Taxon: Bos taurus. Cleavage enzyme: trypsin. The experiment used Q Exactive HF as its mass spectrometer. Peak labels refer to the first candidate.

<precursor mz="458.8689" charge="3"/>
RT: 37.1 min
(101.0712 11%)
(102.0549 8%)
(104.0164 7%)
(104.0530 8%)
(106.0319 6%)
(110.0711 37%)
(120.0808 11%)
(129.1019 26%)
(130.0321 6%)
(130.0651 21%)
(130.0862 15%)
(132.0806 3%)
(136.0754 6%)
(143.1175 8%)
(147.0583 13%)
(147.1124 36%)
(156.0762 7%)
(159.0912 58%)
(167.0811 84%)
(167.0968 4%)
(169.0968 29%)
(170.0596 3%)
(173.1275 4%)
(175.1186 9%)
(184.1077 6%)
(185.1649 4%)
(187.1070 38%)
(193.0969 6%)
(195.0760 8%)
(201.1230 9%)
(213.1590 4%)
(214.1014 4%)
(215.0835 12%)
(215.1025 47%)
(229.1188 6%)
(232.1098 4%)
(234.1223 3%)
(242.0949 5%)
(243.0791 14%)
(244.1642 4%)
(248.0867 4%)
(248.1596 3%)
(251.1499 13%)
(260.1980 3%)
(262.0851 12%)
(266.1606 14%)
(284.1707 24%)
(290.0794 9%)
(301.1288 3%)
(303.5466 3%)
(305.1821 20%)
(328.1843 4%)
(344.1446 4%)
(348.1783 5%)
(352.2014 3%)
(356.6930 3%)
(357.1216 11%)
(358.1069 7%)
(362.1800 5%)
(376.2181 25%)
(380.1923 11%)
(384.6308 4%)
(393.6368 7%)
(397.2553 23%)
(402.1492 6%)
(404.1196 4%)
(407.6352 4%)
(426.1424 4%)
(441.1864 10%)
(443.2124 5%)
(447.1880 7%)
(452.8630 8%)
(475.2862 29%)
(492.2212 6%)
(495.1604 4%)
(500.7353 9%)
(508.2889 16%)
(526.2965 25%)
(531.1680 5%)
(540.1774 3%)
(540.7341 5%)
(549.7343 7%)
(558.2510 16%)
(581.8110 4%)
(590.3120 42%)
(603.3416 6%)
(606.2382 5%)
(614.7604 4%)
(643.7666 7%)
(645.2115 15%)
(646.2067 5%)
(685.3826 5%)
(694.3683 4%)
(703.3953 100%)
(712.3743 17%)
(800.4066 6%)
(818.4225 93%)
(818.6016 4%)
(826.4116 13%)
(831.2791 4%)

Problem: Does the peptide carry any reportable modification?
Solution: Yes, it bears propionamide on C4.

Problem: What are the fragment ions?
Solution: y1 at 147.1124, y2 at 284.1707, y3 at 397.2553, y4 at 526.2965, y5 at 712.3743, y5++ at 356.6930, y6 at 826.4116, y7++ at 500.7353, y8++ at 558.2510, y1-H2O at 129.1019, y1-NH3 at 130.0862, y2-H2O at 266.1606, y4-H2O at 508.2889, y5-H2O at 694.3683, y5-NH3++ at 348.1783, y7-NH3++ at 492.2212, y8-NH3++ at 549.7343, y9-H2O++ at 614.7604, b2-H2O at 242.0949, b2-NH3 at 243.0791, b3-H2O at 357.1216, b3-NH3 at 358.1069, b4-H2O at 531.1680, b5-H2O at 645.2115, b9-NH3++ at 606.2382, a1 at 101.0712, a2 at 232.1098, parent-H2O+++ at 452.8630, ELH-H2O internal at 362.1800, ELH internal at 380.1923, DC[Propionamide]N internal at 404.1196, imm E at 102.0549, imm M at 104.0530, imm H at 110.0711, imm W at 159.0912

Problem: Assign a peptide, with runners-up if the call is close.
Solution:
1. QMDC[Propionamide]NWELHK [99%]
Likely co-fragmented peptide: VDLDVAGTK, 2+, precursor 459.25. Ions: b2 at 215.1025, y2 at 248.1596, y3 at 305.1821, b3 at 328.1843, y4 at 376.2181, b4 at 443.2124, y5 at 475.2862, y6 at 590.3120, y7 at 703.3953, y8 at 818.4225